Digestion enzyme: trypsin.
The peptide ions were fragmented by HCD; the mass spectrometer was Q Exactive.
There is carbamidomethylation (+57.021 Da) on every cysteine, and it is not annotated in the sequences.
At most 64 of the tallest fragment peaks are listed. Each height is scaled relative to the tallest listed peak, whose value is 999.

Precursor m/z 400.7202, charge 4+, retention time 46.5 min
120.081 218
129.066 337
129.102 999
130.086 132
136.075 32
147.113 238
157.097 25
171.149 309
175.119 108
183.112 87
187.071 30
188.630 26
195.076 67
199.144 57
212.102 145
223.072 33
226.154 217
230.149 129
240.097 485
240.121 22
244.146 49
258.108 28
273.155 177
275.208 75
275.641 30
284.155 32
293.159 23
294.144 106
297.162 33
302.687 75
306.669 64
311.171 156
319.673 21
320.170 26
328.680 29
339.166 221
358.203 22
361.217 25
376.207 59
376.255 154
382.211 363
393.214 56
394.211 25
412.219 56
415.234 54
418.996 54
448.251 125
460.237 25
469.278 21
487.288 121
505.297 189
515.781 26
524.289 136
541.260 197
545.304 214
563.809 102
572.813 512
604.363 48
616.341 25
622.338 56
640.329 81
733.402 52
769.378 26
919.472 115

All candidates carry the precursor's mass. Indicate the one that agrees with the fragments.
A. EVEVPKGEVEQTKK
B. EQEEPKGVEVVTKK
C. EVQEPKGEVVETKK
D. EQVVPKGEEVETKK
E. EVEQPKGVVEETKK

Selected: D, EQVVPKGEEVETKK. Matching the b and y ions to the spectrum gives 4 for A, 6 for B, 9 for C, 17 for D and 6 for E.

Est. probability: 99%
Ions assigned: 129.102 is y1-H2O+ | 572.813 is y10++ | 240.097 is b2-H2O+ | 382.211 is y10+++ | 171.149 is VV-CO internal | 147.113 is y1+ | 339.166 is b3-H2O+ | 226.154 is PK internal | 541.260 is PKGEE internal | 505.297 is y4+ | 376.255 is y3+ | 524.289 is y9++ | 130.086 is y1-NH3+ | 230.149 is TK internal | 448.251 is y12+++ | 487.288 is y4-H2O+ | 919.472 is y8+ | 563.809 is y10-H2O++ | 640.329 is PKGEEV internal | 302.687 is y5++ | 275.208 is y2+ | 199.144 is VV internal | 622.338 is y11++ | 412.219 is PKGE internal | 415.234 is y11+++ | 733.402 is y6+ | 244.146 is y4-H2O++ | 604.363 is y5+ | 187.071 is GE internal | 258.108 is b2+ | 515.781 is y9-NH3++ | 188.630 is y3++ | 460.237 is y8++ | 358.203 is y6-H2O++